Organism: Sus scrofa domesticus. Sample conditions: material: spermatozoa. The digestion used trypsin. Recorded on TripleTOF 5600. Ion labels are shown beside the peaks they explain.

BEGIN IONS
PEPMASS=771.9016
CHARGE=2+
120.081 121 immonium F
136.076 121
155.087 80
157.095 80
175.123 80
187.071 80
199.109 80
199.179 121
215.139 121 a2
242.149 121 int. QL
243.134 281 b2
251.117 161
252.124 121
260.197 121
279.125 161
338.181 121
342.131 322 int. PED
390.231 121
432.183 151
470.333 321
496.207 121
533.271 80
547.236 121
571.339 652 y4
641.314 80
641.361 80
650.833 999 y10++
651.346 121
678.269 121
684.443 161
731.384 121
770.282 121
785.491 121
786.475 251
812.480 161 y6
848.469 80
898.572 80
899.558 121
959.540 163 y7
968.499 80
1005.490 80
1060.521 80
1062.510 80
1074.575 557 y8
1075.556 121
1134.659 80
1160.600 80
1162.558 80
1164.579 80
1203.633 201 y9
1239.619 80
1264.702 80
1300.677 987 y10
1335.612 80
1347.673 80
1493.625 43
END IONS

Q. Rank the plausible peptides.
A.
1) LEPEDFQLPWRL [99%]

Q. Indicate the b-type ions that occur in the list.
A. b2.